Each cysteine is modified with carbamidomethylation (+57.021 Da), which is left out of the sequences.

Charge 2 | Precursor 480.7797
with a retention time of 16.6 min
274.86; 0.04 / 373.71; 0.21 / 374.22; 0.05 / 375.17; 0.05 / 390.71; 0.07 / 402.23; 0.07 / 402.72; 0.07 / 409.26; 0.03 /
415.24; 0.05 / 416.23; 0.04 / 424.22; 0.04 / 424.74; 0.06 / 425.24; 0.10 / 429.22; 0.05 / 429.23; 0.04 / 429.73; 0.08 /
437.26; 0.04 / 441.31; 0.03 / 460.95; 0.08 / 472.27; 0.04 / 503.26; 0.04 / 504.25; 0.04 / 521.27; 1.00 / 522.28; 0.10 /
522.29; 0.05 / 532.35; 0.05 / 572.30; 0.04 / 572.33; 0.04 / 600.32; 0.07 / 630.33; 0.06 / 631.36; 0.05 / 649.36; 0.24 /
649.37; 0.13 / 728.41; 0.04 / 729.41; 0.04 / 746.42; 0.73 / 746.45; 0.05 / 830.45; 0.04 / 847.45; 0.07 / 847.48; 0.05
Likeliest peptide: LTPKPNYK (confidence 0.99)
Calculated mass: 959.5440 Da
Precursor error: +0.9 ppm
Backbone bonds with an ion: 5 of 7
Protein match: Replication factor A (NEF87_002666, A0ABY6HUW6)
Protein positions: 262-269
Organism: Candidatus Lokiarchaeum
Order taken from the database: N6-K8
Ion assignments: 521.27 y(4) | 746.42 y(6) | 649.36 y(5) | 373.71 y(6)^2+ | 600.32 int PKPNY | 415.24 y(7)-18^2+ | 847.48 y(7) | 424.22 y(3) | 729.41 y(6)-17 | 503.26 y(4)-18 | 504.25 y(4)-17 | 830.45 y(7)-17 | 472.27 precursor-17^2+

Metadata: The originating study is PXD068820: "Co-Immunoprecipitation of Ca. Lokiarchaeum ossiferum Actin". Sample organism: Candidatus Lokiarchaeum ossiferum. Experimental condition: material: formaldehyde-crosslinked cell lysate; treatment: anti-Lokiactin antibody pull-down; extract: immunoprecipitation, on-bead digest. Proteins were proteolysed with trypsin. Measurements were performed with timsTOF HT as the instrument.